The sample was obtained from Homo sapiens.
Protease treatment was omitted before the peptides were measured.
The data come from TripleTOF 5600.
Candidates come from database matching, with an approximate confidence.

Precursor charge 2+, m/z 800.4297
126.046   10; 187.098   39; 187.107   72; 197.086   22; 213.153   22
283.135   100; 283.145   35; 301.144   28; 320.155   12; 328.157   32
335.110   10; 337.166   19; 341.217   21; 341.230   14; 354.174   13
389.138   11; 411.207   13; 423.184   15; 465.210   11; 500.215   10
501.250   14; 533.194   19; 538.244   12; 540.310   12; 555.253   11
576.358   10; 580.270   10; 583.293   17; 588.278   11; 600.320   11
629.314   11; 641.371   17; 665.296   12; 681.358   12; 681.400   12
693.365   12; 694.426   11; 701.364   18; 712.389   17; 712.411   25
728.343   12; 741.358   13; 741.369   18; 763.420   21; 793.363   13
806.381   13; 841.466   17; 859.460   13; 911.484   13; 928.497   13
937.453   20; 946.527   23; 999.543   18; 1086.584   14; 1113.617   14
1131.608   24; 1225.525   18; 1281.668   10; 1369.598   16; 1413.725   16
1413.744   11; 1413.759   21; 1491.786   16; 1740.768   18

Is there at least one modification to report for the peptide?
No, there is none to report.

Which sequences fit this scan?
* VIQAQTAFSANPANPA - 99%

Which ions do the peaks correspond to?
187.11 y(2), 301.14 y(3), 583.29 y(6), 741.36 y(8), 213.15 b(2), 341.22 b(3), 540.31 b(5), 641.37 b(6), 712.39 b(7), 859.46 b(8), 946.53 b(9), 1131.61 b(11), 1413.73 b(14), 283.14 y(3)-H2O, 354.17 y(4)-H2O, 1369.60 y(14)-H2O, 841.47 b(8)-H2O, 928.50 b(9)-H2O, 999.54 b(10)-H2O, 1281.67 b(13)-H2O, 320.16 int. TAF, 328.16 int. QAQ